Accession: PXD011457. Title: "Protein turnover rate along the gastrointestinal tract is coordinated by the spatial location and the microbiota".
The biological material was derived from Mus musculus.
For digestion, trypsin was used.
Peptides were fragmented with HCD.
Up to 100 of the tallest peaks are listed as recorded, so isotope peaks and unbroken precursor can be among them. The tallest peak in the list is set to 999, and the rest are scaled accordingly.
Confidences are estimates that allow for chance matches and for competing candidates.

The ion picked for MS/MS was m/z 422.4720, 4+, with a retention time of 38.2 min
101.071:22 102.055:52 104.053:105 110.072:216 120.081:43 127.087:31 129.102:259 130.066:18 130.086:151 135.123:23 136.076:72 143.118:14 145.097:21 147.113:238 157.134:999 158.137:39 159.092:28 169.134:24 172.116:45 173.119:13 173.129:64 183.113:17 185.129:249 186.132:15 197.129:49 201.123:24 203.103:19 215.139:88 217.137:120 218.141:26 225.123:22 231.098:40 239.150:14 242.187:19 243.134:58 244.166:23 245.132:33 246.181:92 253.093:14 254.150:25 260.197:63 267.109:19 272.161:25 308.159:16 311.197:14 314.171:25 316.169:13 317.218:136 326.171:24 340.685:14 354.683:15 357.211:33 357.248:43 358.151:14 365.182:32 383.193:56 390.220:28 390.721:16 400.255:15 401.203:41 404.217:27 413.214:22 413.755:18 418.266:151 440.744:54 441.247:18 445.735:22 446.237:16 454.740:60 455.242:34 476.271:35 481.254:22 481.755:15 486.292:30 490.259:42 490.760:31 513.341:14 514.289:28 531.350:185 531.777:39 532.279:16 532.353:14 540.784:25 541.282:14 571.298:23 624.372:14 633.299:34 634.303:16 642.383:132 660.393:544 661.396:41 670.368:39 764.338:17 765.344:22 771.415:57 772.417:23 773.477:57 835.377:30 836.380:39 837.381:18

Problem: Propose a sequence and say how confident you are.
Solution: TVRLWDHATMTEVK
Probability: 99%

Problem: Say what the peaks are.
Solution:
- immonium E, 102.055
- immonium M, 104.053
- immonium H, 110.072
- y1-18, 129.102
- y1-17, 130.086
- y1, 147.113
- immonium W, 159.092
- a2, 173.129
- b2-18, 183.113
- b2, 201.123
- y2, 246.181
- y6^2, 354.683
- y3-18, 357.211
- b7-18^2, 445.735
- b7-18^2+i, 446.237
- b7^2, 454.740
- b7^2+i, 455.242
- y4, 476.271
- b8-18^2, 481.254
- b8-18^2+i, 481.755
- b8^2, 490.259
- b8^2+i, 490.760
- b9-18^2, 531.777
- b9-18^2+i, 532.279
- b9^2, 540.784
- b9^2+i, 541.282
- internal RLWD, 571.298
- b6, 771.415
- b6+i, 772.417
Likely co-fragmented peptide: ALELTGLK [z=2] - b2 185.129, y2 260.197, b3 314.171, y3 317.218, y4 418.266, y5 531.350, y6 660.393, y7 773.477